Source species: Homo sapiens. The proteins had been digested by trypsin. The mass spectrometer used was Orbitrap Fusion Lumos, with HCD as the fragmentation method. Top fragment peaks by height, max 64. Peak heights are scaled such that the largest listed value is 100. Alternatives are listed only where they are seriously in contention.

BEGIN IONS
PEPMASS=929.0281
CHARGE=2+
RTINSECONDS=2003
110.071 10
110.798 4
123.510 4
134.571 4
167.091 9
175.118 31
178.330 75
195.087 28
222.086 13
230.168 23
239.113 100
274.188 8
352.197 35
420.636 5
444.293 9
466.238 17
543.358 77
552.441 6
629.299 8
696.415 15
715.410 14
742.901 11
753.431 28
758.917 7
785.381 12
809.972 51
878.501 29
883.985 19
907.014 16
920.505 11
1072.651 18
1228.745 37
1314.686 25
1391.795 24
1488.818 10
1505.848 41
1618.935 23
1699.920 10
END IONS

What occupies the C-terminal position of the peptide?
Arginine, written R.

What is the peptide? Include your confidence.
THINYGVK[TMT6plex]GDVAVVR
Conf.: firm

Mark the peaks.
y1 at 175.118, y2 at 274.188, y4 at 444.293, y5 at 543.358, y7 at 715.410, y8 at 1072.651, y10 at 1228.745, y11 at 1391.795, y11++ at 696.415, y12 at 1505.848, y12++ at 753.431, y13 at 1618.935, y13++ at 809.972, y14++ at 878.501, b2 at 239.113, b3 at 352.197, b4 at 466.238, b5 at 629.299, b7 at 785.381, b10 at 1314.686, b12++ at 742.901, y12-NH3 at 1488.818, prec-NH3++ at 920.505, Imm-H at 110.071, cleaved tag at 230.168

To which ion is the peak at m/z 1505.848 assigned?
The ion at m/z 1505.848 is y12, corresponding to the last 12 residues (NYGVKGDVAVVR), charge 1+.

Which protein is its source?
Trifunctional enzyme subunit alpha, mitochondrial (HADHA, P40939), residues 39 to 53.

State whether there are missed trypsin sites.
It contains 1, located after K8.

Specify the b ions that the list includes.
b2, b3, b4, b5, b7, b10 and b12.